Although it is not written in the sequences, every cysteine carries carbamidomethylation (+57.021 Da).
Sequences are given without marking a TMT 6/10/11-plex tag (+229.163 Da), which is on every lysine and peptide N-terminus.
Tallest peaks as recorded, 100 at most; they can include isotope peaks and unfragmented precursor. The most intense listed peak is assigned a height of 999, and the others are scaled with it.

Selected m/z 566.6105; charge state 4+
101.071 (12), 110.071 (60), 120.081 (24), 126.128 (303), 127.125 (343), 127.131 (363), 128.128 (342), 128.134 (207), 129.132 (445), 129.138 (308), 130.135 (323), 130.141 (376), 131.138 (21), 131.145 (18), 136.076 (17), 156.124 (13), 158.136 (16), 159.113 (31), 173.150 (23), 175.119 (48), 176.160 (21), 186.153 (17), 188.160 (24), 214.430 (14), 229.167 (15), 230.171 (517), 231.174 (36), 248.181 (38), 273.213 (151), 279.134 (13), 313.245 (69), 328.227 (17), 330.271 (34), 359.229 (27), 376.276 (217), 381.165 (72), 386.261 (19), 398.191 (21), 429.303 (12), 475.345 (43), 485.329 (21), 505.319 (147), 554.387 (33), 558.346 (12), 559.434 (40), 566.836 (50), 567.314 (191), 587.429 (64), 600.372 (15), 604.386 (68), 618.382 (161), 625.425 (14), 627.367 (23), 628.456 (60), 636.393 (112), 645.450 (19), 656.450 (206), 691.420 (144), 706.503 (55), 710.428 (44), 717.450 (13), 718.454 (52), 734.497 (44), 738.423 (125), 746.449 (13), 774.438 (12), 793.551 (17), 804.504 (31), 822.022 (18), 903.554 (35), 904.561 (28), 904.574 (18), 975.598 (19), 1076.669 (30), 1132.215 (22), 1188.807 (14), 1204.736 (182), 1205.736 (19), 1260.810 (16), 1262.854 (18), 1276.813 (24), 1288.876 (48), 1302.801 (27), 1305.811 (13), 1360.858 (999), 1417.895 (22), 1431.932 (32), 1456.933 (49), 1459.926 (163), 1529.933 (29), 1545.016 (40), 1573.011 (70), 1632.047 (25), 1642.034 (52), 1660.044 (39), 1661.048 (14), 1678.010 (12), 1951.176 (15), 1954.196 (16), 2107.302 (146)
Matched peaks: 120.081 imm. F, 126.128 tag reporter, 127.125 tag reporter, 127.131 tag reporter, 128.128 tag reporter, 128.134 tag reporter, 129.132 tag reporter, 129.138 tag reporter, 130.135 tag reporter, 130.141 tag reporter, 131.138 tag reporter, 131.145 tag reporter, 230.171 intact tag, 231.174 intact tag iso1, 376.276 y1, 505.319 y2, 559.434 a1, 587.429 b1, 604.386 y3, 627.367 internal PKGD, 691.420 y4, 706.503 a2, 734.497 b2, 804.504 y5, 1132.215 parent^2, 1188.807 b4, 1360.858 b6, 1431.932 a7, 1459.926 b7, 1529.933 y10, 1545.016 a8, 1573.011 b8, 1632.047 a9, 1642.034 b9-H2O, 1660.044 b9, 1661.048 b9 iso1
Assignment: KFPKGDVISVEK
Reliability: 0.99
Could also be: none in contention
Monoisotopic mass: 2262.4123 Da
Mass error: +0.3 ppm
Share of listed intensity explained: 68%
Bonds covered: 9 of 11
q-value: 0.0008
Protein match: Integrin-linked kinase-associated serine/threonine phosphatase 2C (ILKAP, Q9H0C8)
Observed mass: 2262.413 Da

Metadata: This sample is of Homo sapiens origin. Recorded for this sample: strain: iPSC line with NKX2-1 GFP and SFTPC tdTomato reporters; material: iPSC-derived alveolar epithelial type 2 cells; genotype: doxycycline-inducible KRAS G12D in AAVS1; extract: whole proteome; tmt mix: doxycycline vs vehicle. Proteins were digested with trypsin. Acquisition instrument: Q Exactive HF-X. Fragments with a clear isotope pattern were recalculated as singly charged ions.